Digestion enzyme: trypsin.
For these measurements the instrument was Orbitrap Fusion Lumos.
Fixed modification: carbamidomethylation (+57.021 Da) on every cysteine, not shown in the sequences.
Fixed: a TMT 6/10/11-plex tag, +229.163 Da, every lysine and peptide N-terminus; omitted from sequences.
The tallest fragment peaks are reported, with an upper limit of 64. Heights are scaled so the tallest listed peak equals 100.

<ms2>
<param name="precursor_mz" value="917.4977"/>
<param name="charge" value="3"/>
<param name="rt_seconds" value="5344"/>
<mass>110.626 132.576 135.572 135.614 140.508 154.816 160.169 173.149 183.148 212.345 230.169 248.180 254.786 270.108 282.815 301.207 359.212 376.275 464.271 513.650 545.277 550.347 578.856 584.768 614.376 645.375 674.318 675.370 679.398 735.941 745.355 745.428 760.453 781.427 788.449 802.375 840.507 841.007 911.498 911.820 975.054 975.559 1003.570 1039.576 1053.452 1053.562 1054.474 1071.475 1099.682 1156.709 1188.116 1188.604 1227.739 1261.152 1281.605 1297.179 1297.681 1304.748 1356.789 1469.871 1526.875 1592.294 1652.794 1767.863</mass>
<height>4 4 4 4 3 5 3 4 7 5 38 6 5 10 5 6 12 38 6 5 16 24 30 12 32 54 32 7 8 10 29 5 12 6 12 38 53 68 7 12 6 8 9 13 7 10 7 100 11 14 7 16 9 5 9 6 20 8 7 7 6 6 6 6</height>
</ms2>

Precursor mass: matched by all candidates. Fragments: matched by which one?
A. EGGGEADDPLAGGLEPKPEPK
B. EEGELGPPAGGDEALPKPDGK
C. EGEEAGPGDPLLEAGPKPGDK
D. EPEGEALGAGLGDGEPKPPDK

Candidate C, EGEEAGPGDPLLEAGPKPGDK. Counting the matched b and y ions gives 3 for A, 9 for B, 22 for C and 3 for D.

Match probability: 99%
Ion assignments: 376.275 -> y1 +K; 645.375 -> y4 +PGD; 1099.682 -> y6 +PK; 550.347 -> y6++; 1156.709 -> y7 +G; 578.856 -> y7++; 1227.739 -> y8 +A; 614.376 -> y8++; 1356.789 -> y9 +E; 1469.871 -> y10 +L; 840.507 -> y12++ +PL; 975.054 -> y15++ +PGD; 1003.570 -> y16++ +G; 359.212 -> b1 +E; 545.277 -> b3 +GE; 674.318 -> b4 +E; 745.355 -> b5 +A; 802.375 -> b6 +G; 1071.475 -> b9 +PGD; 1281.605 -> b11 +PL; 1053.562 -> b17++; 1188.116 -> b20++ +PGD; 911.498 -> precursor-H2O+++; 911.820 -> precursor-NH3+++; 270.108 -> int PGD; 230.169 -> cleaved tag; 841.007 -> y12++ isotope; 975.559 -> y15++ isotope